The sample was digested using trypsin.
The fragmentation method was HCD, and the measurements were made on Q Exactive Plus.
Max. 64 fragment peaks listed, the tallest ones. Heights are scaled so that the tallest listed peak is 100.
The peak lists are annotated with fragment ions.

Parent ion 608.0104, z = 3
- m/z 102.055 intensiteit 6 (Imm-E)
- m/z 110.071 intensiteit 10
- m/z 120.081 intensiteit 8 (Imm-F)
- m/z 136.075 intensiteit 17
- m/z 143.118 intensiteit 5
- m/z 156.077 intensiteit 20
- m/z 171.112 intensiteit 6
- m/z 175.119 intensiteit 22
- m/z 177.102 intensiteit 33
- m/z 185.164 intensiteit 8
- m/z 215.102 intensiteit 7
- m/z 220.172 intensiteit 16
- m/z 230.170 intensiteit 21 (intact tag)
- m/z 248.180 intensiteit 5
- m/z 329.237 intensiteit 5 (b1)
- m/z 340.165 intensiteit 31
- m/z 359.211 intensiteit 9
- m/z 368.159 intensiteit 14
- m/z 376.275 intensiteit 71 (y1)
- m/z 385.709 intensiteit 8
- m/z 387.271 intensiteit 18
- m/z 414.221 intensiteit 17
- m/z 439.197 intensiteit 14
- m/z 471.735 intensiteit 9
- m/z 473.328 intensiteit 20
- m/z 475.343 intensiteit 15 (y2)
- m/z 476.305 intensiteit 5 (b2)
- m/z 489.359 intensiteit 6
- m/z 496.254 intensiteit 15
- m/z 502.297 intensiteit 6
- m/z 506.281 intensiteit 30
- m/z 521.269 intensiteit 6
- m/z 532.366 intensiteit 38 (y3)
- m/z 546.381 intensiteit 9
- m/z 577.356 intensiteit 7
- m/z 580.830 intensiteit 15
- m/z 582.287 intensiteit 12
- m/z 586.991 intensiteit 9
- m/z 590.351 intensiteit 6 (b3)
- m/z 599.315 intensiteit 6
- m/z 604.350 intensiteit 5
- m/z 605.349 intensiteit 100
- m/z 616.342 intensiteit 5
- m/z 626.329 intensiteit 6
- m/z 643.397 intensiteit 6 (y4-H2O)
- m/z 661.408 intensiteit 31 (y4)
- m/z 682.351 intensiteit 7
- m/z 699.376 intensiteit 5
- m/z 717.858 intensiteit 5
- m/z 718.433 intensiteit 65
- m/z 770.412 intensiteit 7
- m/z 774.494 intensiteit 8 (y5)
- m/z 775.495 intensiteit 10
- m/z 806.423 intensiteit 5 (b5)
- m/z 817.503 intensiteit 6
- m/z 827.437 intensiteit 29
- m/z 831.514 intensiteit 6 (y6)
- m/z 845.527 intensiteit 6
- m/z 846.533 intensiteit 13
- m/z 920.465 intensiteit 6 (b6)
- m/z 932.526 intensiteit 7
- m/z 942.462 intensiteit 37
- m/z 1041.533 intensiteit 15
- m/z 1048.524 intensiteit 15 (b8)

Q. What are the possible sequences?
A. (tmt)-VFNESNAGLEGVK(tmt)
Assignment confidence: 99%
Alternative assignments: none close

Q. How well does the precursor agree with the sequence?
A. Theory gives m/z 608.0085; the error is then +3.0 ppm.

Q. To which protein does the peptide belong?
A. OmpH family outer membrane protein (E8L03_09855, A0ABX6NF63), residues 103 to 115 (shared; other genes: 1).

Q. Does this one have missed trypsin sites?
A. No, none.

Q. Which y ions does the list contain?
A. y1, y2, y3, y4, y5 and y6.